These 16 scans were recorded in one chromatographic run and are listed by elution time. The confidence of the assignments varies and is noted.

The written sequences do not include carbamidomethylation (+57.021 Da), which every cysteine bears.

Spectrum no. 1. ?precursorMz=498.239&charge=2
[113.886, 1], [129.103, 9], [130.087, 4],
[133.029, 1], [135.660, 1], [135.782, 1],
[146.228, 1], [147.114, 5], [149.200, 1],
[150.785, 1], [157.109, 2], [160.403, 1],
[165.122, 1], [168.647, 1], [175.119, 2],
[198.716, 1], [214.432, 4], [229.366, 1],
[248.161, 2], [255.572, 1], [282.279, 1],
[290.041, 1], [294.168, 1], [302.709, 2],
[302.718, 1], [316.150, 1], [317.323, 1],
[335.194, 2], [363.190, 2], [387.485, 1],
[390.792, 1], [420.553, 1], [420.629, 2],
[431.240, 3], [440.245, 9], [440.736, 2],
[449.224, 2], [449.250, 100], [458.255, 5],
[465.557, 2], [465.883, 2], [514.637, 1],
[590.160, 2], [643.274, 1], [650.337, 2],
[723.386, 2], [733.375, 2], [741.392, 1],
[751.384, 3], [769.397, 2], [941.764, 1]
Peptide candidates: {"RHS[Phospho]LSSTK": "medium", "RHSLS[Phospho]STK": "very low"}
Peaks accounted for (top candidate): y1 at 147.114 | y2 at 248.161 | y3 at 335.194 | b2 at 294.168 | y1-18 at 129.103 | y1-17 at 130.087 | y7-98 at 741.392 | b3-98 at 363.190 | b5-18 at 643.274 | b6-98 at 650.337 | b7-98 at 751.384 | precursor-98(2+) at 449.250

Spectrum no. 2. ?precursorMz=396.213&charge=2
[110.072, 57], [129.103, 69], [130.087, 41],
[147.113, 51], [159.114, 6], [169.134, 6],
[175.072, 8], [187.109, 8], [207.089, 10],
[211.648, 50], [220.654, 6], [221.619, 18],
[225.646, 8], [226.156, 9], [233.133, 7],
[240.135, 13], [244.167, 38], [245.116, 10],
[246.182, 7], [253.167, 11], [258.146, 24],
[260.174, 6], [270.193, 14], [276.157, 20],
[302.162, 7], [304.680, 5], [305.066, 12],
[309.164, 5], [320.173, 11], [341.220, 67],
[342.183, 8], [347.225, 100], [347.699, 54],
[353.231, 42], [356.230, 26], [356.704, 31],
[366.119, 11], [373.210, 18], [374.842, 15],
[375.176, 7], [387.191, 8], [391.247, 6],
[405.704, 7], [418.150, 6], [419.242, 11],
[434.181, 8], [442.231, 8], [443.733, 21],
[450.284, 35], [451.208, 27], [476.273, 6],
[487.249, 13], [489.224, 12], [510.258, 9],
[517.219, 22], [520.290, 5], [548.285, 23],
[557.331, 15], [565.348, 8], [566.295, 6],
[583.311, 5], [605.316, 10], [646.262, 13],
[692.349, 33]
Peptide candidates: {"VSETEVK": "medium"}
Peaks accounted for: y1 at 147.113 | y2 at 246.182 | y4 at 476.273 | y5 at 605.316 | y6 at 692.349 | b2 at 187.109 | y1-18 at 129.103 | y1-17 at 130.087 | a2 at 159.114

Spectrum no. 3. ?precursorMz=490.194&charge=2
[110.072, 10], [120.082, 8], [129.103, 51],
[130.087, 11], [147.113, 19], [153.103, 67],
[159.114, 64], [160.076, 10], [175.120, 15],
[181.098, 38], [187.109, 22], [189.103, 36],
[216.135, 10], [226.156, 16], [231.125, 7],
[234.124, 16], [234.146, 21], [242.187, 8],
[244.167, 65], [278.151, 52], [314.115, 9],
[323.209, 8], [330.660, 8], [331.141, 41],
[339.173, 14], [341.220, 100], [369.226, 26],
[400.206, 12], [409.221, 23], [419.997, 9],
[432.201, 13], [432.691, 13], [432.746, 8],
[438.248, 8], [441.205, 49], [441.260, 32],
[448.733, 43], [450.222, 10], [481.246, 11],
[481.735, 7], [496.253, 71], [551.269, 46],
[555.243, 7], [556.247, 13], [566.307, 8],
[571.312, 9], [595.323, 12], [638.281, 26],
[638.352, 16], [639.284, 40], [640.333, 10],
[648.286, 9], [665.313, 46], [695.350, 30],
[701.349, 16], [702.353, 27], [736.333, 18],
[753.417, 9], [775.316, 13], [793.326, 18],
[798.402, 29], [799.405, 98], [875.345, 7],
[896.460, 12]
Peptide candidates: {"S[Phospho]FNTSESK": "fairly high"}
Peaks accounted for: y1 at 147.113 | y2 at 234.146 | y4 at 450.222 | y5 at 551.269 | y6 at 665.313 | y1-18 at 129.103 | y1-17 at 130.087 | y2-18 at 216.135 | y6-17 at 648.286 | b3-98 at 331.141 | precursor-98(2+) at 441.205 | F immonium at 120.082

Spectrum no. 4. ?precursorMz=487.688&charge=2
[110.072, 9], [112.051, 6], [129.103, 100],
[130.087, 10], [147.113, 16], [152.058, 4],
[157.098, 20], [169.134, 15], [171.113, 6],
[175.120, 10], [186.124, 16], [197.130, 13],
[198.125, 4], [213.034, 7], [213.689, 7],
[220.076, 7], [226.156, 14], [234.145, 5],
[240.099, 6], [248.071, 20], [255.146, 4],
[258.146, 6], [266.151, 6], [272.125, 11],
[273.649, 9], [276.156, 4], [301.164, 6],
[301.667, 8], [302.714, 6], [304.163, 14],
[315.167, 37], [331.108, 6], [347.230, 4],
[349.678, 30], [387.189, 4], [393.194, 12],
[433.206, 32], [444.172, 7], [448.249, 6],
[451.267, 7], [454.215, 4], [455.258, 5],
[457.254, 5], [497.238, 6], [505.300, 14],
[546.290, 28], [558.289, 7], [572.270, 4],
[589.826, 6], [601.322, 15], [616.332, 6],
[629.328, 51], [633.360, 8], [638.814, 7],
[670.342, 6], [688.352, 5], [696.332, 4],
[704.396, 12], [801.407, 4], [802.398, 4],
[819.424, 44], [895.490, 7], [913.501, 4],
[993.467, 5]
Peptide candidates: {"SCT[Phospho]LEER": "fairly high"}
Peaks accounted for: y1 at 175.120 | y2 at 304.163 | y3 at 433.206 | y4 at 546.290 | y4(2+) at 273.649 | y6(2+) at 444.172 | b2 at 248.071 | y5-98 at 629.328 | y5-98(2+) at 315.167 | b3-98 at 331.108 | a2 at 220.076
Probable second peptide in the scan: GVDAQGTLSK, 2+, precursor 488.26. Ions: y1 at 147.113 | b2 at 157.098 | y2 at 234.145 | b3 at 272.125 | y3 at 347.230 | y5 at 505.300 | y6 at 633.360 | y7 at 704.396 | y8 at 819.424

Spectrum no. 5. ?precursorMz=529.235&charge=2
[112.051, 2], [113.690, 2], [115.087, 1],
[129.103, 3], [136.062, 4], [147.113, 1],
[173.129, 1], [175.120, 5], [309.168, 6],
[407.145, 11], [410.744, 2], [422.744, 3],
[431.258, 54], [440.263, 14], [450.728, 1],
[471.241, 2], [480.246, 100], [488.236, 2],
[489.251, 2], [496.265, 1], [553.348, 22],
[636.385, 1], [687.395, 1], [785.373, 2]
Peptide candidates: {"S[Phospho]RT[Phospho]PPAIR": "medium"}
Peaks accounted for: y1 at 175.120 | y5 at 553.348 | y6-98 at 636.385 | b3-98 at 407.145 | b7-98 at 785.373 | precursor-98(2+) at 480.246

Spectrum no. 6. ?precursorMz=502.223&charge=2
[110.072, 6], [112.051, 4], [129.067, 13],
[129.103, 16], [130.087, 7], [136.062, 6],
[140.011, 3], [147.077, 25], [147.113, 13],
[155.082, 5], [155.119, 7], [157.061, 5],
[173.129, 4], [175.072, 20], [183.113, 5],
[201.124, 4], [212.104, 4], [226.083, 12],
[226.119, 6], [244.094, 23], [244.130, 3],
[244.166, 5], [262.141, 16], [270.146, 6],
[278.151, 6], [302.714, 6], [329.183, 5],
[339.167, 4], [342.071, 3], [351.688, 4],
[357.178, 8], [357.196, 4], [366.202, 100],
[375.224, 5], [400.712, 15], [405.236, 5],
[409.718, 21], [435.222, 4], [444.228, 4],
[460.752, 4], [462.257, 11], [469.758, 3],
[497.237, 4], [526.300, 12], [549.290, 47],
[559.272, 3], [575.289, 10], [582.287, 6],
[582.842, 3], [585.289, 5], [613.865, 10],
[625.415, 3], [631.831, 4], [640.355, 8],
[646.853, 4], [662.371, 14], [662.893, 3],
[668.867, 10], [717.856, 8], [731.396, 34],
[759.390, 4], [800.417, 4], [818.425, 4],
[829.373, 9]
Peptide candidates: {"SSS[Phospho]ISSIDK": "high"}
Peaks accounted for: y1 at 147.113 | y2 at 262.141 | y3 at 375.224 | y4 at 462.257 | y5 at 549.290 | y6 at 662.371 | y7 at 829.373 | b2 at 175.072 | b3 at 342.071 | y1-18 at 129.103 | y1-17 at 130.087 | y2-18 at 244.130 | y7-98 at 731.396 | y7-98(2+) at 366.202 | y8-98 at 818.425 | y8-98(2+) at 409.718 | b2-18 at 157.061 | b3-98 at 244.094 | b4-98 at 357.178 | a2 at 147.077 | internal-IS-28 at 173.129 | internal-IS-18 at 183.113 | internal-IS at 201.124

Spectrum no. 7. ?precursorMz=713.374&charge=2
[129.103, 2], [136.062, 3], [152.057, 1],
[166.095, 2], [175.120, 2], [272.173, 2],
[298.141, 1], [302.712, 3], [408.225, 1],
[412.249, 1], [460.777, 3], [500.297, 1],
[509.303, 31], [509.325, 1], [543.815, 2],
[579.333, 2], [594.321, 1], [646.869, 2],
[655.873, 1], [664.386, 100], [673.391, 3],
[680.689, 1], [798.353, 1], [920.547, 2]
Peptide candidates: no reliable match

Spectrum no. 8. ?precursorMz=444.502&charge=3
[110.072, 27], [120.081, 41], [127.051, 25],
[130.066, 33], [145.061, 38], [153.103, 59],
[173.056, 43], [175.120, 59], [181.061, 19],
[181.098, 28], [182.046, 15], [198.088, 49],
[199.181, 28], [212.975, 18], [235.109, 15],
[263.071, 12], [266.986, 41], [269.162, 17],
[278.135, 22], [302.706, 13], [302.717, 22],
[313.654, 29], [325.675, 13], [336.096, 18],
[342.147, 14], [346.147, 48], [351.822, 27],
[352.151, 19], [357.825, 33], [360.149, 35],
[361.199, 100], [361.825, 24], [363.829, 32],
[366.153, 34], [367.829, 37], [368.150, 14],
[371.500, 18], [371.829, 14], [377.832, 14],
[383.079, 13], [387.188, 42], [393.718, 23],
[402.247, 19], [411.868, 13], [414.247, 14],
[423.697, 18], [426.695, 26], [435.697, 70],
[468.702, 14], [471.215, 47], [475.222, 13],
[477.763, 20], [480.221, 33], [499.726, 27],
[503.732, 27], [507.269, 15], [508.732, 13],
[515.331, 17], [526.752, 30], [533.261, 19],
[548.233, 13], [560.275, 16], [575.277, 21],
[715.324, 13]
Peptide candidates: no reliable match

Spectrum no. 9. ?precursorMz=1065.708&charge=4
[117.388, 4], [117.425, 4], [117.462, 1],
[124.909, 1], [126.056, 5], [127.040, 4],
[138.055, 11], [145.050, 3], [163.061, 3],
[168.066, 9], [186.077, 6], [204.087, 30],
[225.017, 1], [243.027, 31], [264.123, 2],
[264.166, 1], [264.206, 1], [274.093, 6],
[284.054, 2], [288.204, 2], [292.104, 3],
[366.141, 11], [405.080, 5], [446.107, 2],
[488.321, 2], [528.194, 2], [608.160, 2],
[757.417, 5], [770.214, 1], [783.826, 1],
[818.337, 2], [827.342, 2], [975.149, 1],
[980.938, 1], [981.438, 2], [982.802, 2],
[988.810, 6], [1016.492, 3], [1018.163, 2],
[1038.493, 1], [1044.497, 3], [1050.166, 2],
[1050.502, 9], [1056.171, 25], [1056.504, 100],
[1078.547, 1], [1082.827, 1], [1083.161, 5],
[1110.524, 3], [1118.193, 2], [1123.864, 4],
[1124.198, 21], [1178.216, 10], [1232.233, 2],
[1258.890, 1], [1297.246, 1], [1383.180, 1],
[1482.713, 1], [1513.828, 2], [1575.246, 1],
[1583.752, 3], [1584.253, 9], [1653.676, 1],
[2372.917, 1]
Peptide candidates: no peptide assigned

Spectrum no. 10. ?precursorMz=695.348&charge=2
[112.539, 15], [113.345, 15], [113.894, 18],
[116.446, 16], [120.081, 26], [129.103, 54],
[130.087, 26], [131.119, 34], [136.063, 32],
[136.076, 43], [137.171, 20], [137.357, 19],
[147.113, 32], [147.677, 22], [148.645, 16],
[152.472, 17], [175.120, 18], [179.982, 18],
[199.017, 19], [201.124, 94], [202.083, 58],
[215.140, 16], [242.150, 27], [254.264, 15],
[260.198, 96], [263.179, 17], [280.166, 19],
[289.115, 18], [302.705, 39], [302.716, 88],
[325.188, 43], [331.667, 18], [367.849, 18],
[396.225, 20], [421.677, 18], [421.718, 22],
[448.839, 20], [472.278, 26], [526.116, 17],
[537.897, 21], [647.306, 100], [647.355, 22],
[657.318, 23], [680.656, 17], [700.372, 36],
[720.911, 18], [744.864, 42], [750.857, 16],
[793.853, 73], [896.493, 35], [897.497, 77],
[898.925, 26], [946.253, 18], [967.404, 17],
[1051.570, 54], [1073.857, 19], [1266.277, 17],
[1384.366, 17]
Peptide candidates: {"LQT[Phospho]APVPMPDLK": "high"}
Peaks accounted for: y1 at 147.113 | y2 at 260.198 | y4 at 472.278 | y6 at 700.372 | y8 at 896.493 | b2 at 242.150 | y1-18 at 129.103 | y1-17 at 130.087 | b3-98 at 325.188 | b4-98 at 396.225

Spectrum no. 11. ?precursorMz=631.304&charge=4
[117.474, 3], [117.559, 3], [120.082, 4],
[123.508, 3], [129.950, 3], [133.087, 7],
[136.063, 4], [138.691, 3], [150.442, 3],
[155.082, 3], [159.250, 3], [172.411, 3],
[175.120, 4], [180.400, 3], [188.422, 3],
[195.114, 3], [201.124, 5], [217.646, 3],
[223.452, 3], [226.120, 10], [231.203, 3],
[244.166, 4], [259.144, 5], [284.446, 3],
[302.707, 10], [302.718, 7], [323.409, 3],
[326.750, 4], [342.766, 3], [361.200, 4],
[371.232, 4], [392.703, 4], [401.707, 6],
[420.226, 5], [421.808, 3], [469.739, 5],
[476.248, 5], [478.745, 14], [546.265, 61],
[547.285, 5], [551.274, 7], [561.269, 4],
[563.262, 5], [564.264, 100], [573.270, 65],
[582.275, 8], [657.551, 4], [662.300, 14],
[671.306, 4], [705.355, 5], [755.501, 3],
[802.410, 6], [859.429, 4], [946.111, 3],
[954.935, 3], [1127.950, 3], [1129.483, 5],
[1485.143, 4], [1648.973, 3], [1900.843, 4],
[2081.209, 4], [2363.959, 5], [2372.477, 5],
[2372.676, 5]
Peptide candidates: unassigned

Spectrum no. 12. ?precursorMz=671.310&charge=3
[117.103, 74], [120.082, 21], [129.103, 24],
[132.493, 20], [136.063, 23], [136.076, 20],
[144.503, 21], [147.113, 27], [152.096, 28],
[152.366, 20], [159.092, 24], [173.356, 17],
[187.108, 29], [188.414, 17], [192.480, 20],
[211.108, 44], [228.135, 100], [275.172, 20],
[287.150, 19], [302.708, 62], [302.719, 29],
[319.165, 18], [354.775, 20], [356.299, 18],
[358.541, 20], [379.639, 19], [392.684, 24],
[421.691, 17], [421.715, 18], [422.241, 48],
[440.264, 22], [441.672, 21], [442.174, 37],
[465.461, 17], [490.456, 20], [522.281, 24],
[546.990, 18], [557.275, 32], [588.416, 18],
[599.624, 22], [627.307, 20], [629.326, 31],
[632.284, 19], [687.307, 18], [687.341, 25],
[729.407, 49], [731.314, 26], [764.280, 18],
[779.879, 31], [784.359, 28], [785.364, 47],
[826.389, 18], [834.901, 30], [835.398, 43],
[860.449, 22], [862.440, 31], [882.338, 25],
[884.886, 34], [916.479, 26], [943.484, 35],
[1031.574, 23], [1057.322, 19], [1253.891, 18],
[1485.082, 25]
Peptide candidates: {"VQQWDSQVT[Phospho]MGHLFQK": "fairly high", "VQQWDS[Phospho]QVTMGHLFQK": "very low"}
Peaks accounted for (top candidate): y1 at 147.113 | y2 at 275.172 | y3 at 422.241 | y6 at 729.407 | y7 at 860.449 | b2 at 228.135 | y1-18 at 129.103 | y8-98 at 943.484 | y11-98(2+) at 629.326 | y13-98(2+) at 779.879 | b2-17 at 211.108 | F immonium at 120.082 | W immonium at 159.092

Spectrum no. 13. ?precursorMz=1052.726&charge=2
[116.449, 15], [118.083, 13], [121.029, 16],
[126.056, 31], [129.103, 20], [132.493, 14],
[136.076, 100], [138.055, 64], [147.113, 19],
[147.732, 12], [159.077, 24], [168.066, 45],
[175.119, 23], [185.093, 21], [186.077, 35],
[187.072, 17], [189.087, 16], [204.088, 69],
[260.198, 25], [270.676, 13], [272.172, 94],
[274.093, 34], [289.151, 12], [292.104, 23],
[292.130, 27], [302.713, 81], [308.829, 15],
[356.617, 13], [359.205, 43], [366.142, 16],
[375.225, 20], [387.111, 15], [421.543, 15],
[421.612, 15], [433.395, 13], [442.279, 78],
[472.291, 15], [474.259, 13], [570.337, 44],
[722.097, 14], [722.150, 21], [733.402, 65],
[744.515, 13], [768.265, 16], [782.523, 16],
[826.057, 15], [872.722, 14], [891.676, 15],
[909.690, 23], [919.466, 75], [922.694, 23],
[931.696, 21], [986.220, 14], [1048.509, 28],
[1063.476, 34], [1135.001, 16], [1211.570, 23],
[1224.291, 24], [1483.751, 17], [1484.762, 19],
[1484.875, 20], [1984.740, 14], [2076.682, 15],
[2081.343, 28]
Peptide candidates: unidentified

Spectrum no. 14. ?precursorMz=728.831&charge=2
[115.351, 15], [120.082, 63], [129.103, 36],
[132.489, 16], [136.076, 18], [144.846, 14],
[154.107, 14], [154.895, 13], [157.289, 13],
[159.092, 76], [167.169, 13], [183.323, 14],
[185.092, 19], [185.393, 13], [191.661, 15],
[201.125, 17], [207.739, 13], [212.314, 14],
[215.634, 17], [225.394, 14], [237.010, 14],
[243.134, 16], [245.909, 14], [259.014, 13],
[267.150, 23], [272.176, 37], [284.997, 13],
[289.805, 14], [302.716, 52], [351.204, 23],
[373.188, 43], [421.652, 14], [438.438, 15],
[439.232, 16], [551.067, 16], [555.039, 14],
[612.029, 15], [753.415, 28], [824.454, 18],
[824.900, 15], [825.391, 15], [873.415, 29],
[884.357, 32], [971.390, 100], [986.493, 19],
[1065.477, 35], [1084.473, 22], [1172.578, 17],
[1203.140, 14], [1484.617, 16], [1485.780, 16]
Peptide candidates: {"SVWLSSWAES[Phospho]PK": "medium"}
Peaks accounted for: y7 at 884.357 | y8 at 971.390 | y9 at 1084.473 | b3 at 373.188 | y1-18 at 129.103 | y8-98 at 873.415 | y9-98 at 986.493 | y10-98 at 1172.578 | W immonium at 159.092

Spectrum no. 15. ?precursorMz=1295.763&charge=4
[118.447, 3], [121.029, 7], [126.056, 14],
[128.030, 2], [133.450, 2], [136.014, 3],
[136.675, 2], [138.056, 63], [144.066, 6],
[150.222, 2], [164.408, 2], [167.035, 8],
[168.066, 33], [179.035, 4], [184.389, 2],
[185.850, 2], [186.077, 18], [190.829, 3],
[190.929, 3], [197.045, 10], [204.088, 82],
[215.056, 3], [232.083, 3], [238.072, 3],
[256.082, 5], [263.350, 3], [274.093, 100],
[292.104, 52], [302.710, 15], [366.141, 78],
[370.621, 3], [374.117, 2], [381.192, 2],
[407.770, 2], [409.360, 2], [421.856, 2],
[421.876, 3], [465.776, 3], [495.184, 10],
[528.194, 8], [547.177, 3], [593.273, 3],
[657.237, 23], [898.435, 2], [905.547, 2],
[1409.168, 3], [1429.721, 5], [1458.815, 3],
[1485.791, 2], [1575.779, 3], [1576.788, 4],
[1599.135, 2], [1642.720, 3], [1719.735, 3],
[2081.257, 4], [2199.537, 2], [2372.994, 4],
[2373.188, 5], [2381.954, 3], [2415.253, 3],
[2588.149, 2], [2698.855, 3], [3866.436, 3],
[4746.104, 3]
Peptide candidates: not identified

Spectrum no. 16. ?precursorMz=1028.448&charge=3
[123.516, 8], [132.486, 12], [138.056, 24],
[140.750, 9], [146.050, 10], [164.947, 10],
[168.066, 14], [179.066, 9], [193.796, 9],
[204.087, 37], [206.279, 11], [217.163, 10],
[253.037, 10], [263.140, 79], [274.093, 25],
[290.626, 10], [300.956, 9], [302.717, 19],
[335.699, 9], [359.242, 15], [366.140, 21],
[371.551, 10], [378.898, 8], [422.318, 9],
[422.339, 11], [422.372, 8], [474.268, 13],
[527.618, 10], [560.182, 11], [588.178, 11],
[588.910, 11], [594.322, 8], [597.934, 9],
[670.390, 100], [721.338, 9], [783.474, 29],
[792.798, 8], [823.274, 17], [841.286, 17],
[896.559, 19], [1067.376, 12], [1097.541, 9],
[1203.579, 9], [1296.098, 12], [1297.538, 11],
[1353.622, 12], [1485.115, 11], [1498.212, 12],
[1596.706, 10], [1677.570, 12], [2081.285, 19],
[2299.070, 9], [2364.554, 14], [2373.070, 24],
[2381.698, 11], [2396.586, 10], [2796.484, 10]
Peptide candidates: no confident match

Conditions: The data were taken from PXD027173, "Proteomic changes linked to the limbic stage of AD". The sample is from Homo sapiens. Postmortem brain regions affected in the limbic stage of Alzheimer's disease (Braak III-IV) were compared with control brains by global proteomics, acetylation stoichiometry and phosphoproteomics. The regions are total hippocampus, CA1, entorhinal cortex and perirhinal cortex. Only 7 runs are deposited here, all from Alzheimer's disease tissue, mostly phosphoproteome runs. The sample: material: brain tissue, perirhinal cortex; clinical group: Alzheimer's disease (Braak stage III-IV); extract: Fe(III)-IMAC phosphopeptide enrichment. For digestion, trypsin was used. For these measurements the instrument was Q Exactive HF and fragmentation was done by HCD.